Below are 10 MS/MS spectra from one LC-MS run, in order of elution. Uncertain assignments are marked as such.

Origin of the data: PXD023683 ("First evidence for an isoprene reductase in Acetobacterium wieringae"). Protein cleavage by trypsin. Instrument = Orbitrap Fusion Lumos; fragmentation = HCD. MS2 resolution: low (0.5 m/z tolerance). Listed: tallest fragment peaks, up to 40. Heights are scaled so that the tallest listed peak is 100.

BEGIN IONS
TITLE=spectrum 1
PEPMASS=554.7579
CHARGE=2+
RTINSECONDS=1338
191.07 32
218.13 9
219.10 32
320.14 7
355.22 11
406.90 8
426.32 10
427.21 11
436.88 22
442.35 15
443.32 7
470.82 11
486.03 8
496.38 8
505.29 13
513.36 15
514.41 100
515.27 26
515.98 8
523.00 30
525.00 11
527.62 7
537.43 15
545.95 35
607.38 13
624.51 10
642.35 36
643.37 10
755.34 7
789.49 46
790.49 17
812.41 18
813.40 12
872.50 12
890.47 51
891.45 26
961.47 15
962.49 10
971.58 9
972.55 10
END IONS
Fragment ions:
890.47  y8
789.49  y7
642.35  y6
545.95  parent-H2O^2
219.10  b2
191.07  a2
436.88  y8-H2O^2
790.49  y7+i
961.47  y9
872.50  y8-H2O
355.22  y3
426.32  y4
643.37  y6+i
218.13  y2
320.14  b3
Putative peptide: M(ox)ATFSEAHAK
Certainty: 0.99
Observed mass: 1107.501 Da

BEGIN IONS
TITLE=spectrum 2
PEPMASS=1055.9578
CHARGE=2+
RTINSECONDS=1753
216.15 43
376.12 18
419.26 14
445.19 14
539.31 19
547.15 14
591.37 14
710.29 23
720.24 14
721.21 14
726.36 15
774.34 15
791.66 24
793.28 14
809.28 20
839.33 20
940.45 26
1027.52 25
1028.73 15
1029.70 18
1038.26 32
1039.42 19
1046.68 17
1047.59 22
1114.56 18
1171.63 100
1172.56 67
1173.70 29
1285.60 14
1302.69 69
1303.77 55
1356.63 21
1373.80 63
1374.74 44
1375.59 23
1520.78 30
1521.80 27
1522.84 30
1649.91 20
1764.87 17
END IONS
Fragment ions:
1171.63  y11
1302.69  y12
1172.56  y11+i
1373.80  y13
1303.77  y12+i
1374.74  y13+i
216.15  b2
1520.78  y14
1521.80  y14+i
940.45  b8 or y8
1027.52  y9
710.29  y6 or a6
1356.63  y13-NH3
809.28  b7
1649.91  y15
839.33  y7
1114.56  y10
1764.87  y16
720.24  b6-H2O
1285.60  y12-NH3
445.19  b4-NH3
591.37  b5
Putative peptide: TNMDEFAMGSSTENSAYKK
Certainty: 0.99
Observed mass: 2109.901 Da

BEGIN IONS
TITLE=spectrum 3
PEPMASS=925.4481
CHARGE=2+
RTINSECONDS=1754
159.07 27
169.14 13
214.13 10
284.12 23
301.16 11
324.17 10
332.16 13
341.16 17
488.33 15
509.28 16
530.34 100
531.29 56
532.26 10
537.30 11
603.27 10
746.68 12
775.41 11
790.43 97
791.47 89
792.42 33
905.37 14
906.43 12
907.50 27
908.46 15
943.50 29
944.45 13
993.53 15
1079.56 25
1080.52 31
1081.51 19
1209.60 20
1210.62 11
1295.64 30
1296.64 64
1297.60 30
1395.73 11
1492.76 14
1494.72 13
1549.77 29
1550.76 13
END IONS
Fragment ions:
943.50  y8
907.50  b9
908.46  b9+i
488.33  y4
944.45  y8+i
1494.72  y13
775.41  b8-NH3
603.27  y5 or b6-NH3
Putative peptide: KAGVTYGDDPQDDISIR
Certainty: 0.90
Observed mass: 1848.882 Da

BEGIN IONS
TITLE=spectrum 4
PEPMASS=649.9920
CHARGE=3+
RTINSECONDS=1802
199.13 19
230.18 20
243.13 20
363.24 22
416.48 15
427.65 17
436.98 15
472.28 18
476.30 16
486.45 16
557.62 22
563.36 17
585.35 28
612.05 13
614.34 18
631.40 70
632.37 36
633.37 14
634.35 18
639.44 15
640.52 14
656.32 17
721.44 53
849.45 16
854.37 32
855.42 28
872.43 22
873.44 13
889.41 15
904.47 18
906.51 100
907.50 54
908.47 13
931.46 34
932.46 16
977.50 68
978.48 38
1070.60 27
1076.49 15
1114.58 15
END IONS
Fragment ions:
906.51  y9
977.50  y10
907.50  y9+i
721.44  y7
978.48  y10+i
854.37  b9-H2O
585.35  b6
872.43  b9
243.13  b2
634.35  y6
472.28  b5
614.34  b13^2
656.32  b7
563.36  y5
486.45  b10^2
849.45  y8
476.30  y4
1076.49  y11
889.41  y9-NH3
436.98  b9^2
873.44  b9+i
Putative peptide: NQTAGIASEVAGQSASESIK
Certainty: 0.99
Observed mass: 1946.954 Da

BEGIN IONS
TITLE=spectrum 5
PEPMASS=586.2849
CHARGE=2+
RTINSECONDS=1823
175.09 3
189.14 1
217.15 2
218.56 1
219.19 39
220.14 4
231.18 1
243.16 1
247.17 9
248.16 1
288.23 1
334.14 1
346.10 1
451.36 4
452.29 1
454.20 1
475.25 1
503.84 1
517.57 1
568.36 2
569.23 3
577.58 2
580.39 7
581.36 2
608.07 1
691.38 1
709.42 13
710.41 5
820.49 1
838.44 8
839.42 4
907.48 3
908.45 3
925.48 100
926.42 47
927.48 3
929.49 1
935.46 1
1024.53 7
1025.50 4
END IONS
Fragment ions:
925.48  y7
926.42  y7+i
219.19  a2
709.42  y5
247.17  b2
838.44  y6
1024.53  y8
580.39  y4
710.41  y5+i
451.36  y3
1025.50  y8+i
839.42  y6+i
175.09  y1
907.48  y7-H2O
581.36  y4+i
288.23  y2
452.29  y3+i
Putative peptide: FVSEEEYLR
Certainty: 0.99
Observed mass: 1170.555 Da

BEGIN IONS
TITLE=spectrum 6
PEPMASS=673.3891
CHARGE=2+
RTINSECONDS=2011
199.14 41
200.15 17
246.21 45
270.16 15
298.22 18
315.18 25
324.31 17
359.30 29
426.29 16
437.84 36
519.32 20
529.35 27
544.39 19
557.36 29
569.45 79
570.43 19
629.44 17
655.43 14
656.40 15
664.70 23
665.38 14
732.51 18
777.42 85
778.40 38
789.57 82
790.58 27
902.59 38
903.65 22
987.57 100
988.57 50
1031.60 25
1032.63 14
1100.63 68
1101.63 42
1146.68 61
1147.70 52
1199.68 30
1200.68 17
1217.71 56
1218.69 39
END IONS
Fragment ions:
987.57  b9
777.42  b7
789.57  y7
569.45  y5
1100.63  b10
1146.68  y10
1217.71  y11
1147.70  y10+i
988.57  b9+i
246.21  y2
1101.63  b10+i
1218.69  y11+i
902.59  y8
778.40  b7+i
437.84  b8^2
1199.68  b11
557.36  b5
359.30  y3
529.35  a5
790.58  y7+i
315.18  b3
1031.60  y9
664.70  parent-H2O^2
903.65  y8+i
570.43  y5+i
298.22  b3-NH3
732.51  y6
200.15  b2
426.29  b4-H2O
1032.63  y9+i
Putative peptide: KADEIGYPLLVK
Certainty: 0.99
Observed mass: 1344.764 Da

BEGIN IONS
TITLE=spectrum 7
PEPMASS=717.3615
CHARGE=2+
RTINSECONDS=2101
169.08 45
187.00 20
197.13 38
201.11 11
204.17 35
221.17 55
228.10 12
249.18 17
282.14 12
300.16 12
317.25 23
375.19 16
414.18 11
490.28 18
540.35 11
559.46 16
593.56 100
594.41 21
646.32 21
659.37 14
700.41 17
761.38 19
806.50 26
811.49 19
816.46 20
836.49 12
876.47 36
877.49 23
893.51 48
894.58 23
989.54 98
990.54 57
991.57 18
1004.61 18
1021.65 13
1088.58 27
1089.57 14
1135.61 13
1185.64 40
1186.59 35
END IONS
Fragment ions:
593.56  y11^2
989.54  y9
990.54  y9+i
221.17  a2
1185.64  y11
876.47  y8
1186.59  y11+i
1088.58  y10
877.49  y8+i
646.32  y6
761.38  y7
490.28  y4
249.18  b2
375.19  y3
1089.57  y10+i
540.35  b5-H2O
Putative peptide: TFPVLDDGVDVEK
Certainty: 0.99
Observed mass: 1432.708 Da

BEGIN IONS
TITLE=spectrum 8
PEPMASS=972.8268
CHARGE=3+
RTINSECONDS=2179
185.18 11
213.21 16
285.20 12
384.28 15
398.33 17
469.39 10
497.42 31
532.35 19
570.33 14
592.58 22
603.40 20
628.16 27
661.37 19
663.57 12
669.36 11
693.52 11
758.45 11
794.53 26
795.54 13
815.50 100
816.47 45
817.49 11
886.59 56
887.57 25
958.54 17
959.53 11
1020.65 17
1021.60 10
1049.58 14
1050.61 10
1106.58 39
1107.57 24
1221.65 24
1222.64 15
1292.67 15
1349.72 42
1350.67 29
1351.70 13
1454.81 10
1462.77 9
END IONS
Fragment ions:
815.50  y9
886.59  y10
816.47  y9+i
1349.72  y15
1106.58  y12
497.42  b6
1350.67  y15+i
794.53  b9
887.57  y10+i
1107.57  y12+i
1221.65  y13
592.58  b12^2
603.40  y7
532.35  y6
1020.65  b11
213.21  b2
1292.67  y14
1222.64  y13+i
1049.58  y11
795.54  b9+i
663.57  b14^2
693.52  b8
185.18  a2
1021.60  b11+i
469.39  a6
1050.61  y11+i
1454.81  b15
1462.77  y16
Putative peptide: VIVGGAPVTPEYAAEIGADGYAPDAGSAAVK
Certainty: 0.99
Observed mass: 2915.459 Da

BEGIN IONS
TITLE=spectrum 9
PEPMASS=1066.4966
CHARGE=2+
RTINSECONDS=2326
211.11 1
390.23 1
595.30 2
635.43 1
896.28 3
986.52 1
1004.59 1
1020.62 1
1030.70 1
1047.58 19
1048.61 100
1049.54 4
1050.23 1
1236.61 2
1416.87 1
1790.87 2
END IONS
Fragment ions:
1236.61  y10
1790.87  y15
390.23  y3
211.11  b2
Putative peptide: IPMPEDNVFDDVEQLNEK
Certainty: 0.60
Lower-ranked matches: another sequence or form (confidence 0.40)
Observed mass: 2130.979 Da

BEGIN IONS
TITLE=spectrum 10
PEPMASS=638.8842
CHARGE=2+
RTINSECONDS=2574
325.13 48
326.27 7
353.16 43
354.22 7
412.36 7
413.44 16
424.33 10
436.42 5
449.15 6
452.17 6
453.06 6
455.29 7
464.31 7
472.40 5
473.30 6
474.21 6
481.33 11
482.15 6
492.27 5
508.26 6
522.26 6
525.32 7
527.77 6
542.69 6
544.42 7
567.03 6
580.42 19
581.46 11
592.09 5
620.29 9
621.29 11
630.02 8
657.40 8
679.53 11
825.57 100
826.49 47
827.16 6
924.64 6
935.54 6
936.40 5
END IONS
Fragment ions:
825.57  y8
325.13  a4
826.49  y8+i
353.16  b4
413.44  y8^2
424.33  a5
620.29  b7
657.40  y6
630.02  parent-H2O^2
455.29  y4-H2O
354.22  b4+i
544.42  y5
452.17  b5
473.30  y4
924.64  y9
Putative peptide: (pyro)-QAGLVPALAQVVK
Certainty: 0.90
Observed mass: 1275.754 Da